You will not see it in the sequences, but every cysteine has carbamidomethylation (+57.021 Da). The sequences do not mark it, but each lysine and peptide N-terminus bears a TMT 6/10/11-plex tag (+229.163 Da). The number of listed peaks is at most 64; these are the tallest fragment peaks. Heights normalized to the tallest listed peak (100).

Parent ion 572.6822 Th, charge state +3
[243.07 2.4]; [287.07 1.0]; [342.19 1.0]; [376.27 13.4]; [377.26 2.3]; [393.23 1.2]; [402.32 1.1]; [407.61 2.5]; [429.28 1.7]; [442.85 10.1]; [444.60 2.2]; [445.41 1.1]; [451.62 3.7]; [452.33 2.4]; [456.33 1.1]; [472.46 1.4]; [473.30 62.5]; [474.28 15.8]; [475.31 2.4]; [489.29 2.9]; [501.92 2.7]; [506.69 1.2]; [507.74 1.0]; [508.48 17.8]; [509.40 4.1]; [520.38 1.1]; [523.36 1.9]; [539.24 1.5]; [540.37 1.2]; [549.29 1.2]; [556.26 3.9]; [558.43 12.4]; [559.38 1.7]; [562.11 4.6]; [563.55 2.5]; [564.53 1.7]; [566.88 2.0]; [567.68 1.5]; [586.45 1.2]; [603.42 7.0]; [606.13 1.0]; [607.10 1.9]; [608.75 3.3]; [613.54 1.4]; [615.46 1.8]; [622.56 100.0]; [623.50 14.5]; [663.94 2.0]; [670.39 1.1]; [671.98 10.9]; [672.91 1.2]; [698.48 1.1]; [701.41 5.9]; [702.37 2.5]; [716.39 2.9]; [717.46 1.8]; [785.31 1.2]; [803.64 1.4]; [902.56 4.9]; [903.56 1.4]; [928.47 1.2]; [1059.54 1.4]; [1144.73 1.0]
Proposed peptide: TNASISVLEVPK [99%]
Molecular formula: C71[13C]8H136N16[15N]2O23; Precursor error: +0.8 ppm; Cleavages seen: 6 of 11; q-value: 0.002; From protein: Signal-induced proliferation-associated 1-like protein 3 (SIPA1L3, O60292); Location: 469-480; Protein's organism: Homo sapiens; Observed mass: 1715.025 Da; Residues the ladder does not order: T1-S4, S6-V7, E9-V10
Assignments:
mz,ion
376.27,y1
377.26,y1 iso1
442.85,b7-H2O++
451.62,b7++
473.30,y2
474.28,y2 iso1
508.48,b8++
603.42,b4
622.56,b10++
701.41,y4
702.37,y4 iso1
716.39,b5
717.46,b5 iso1
902.56,b7
903.56,b7 iso1

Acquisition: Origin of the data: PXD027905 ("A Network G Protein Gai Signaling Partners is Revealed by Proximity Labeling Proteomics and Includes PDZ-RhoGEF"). The sample was obtained from Homo sapiens. Enzyme: trypsin. Fragment spectra were generated by CID and measured on Orbitrap Fusion. Fragments were measured at unit resolution, so match them within 0.5 m/z.